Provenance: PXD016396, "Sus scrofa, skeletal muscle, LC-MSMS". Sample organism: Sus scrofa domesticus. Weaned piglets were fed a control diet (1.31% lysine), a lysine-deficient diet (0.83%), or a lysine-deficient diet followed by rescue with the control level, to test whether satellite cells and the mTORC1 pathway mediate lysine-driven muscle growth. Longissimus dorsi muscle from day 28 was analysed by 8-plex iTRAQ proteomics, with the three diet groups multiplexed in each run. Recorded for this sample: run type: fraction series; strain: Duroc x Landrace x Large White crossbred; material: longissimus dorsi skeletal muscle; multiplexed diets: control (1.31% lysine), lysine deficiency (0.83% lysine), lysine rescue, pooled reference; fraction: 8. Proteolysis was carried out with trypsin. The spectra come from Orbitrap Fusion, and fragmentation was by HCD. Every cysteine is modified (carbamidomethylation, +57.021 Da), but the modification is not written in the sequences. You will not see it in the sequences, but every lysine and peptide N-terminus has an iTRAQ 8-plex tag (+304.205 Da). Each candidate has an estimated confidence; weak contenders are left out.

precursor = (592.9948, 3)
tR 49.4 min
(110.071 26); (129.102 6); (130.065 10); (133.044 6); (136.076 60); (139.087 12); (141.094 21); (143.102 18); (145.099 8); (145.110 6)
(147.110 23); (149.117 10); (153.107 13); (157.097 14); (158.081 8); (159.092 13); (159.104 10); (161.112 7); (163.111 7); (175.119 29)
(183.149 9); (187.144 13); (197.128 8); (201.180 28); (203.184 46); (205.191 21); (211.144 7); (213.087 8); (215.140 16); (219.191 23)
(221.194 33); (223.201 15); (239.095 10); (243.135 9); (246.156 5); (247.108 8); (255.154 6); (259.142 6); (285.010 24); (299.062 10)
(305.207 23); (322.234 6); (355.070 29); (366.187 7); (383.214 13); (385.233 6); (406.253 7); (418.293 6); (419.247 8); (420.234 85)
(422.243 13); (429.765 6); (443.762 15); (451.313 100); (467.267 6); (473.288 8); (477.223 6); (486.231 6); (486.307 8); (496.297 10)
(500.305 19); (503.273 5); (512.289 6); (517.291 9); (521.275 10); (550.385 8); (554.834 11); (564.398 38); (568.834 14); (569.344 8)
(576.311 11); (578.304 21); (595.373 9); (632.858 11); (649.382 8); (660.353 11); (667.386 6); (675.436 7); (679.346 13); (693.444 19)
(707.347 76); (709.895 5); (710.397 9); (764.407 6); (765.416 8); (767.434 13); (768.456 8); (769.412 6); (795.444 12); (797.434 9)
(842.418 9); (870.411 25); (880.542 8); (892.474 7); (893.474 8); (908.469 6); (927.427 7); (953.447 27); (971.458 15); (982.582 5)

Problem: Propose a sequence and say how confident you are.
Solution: DTGEYTLELK (99%)

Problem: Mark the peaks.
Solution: 451.313: y1 | 564.398: y2 | 693.444: y3 | 420.234: b1 | 521.275: b2 | 578.304: b3 | 707.347: b4 | 870.411: b5 | 971.458: b6 | 675.436: y3-H2O | 503.273: b2-H2O | 953.447: b6-H2O | 842.418: a5 | 136.076: Imm-Y